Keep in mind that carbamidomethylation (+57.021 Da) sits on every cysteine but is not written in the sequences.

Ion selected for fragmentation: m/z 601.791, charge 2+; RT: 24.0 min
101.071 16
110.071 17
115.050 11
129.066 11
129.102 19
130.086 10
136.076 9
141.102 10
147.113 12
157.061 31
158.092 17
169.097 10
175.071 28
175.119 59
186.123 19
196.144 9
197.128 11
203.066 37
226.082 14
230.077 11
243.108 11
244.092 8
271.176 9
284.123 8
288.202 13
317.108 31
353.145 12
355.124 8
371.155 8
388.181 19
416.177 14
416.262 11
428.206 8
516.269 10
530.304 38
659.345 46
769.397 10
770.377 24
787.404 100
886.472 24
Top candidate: SDNVQENQIR
Conf.: high
Modifications: none; Monoisotopic mass: 1201.5687 Da; Explained intensity: 70%; Bond coverage: 8 of 9; Protein's organism: Brugia malayi
Peak assignments:
101.071 16 immonium Q
110.071 17 n/a
115.050 11 n/a
129.066 11 n/a
129.102 19 n/a
130.086 10 n/a
136.076 9 n/a
141.102 10 n/a
147.113 12 n/a
157.061 31 n/a
158.092 17 y1-NH3
169.097 10 n/a
175.071 28 a2
175.119 59 y1
186.123 19 n/a
196.144 9 n/a
197.128 11 n/a
203.066 37 b2
226.082 14 internal EN-H2O
230.077 11 internal DN
243.108 11 internal NQ
244.092 8 internal EN
271.176 9 y2-NH3
284.123 8 n/a
288.202 13 y2
317.108 31 b3
353.145 12 n/a
355.124 8 n/a
371.155 8 n/a
388.181 19 a4
416.177 14 b4
416.262 11 y3
428.206 8 n/a
516.269 10 n/a
530.304 38 y4
659.345 46 y5
769.397 10 y6-H2O
770.377 24 y6-NH3
787.404 100 y6
886.472 24 y7

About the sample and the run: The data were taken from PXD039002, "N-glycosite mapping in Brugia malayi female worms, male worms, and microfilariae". Origin (species): Brugia malayi. The sample: material: microfilariae; time: microfilariae; treatment: PNGase F deglycosylation in 18O water; extract: total tryptic peptides (no enrichment). Digest: trypsin. MS/MS on Q Exactive, fragmentation by HCD.